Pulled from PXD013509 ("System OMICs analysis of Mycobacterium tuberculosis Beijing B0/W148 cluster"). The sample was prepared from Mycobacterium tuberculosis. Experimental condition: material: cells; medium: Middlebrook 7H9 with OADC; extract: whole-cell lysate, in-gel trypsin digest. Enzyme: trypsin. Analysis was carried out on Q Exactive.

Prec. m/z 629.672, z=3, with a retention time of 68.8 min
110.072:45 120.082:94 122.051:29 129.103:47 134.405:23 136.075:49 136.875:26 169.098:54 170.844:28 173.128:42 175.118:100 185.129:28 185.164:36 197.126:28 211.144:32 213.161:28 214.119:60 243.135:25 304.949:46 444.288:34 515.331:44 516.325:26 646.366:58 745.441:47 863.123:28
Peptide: VNPSEALTASTAVMAGIVR
Probability: 90%
Competing matches: none close
Modified residues: none
Calculated mass: 1885.9931 Da
Cleavages seen: 6 of 18
Source protein: Probable diacyglycerol O-acyltransferase tgs1 (tgs1, P9WKC9)
Residues: 183-201
Protein's organism: Mycobacterium tuberculosis
Neutral mass: 1885.994 Da
Order not fixed by the main ion series: V1-N2, P3-A12, G16-V18
Ion assignments:
175.12	y1+
214.12	b2+
444.29	y4+
515.33	y5+
646.37	y6+
745.44	y7+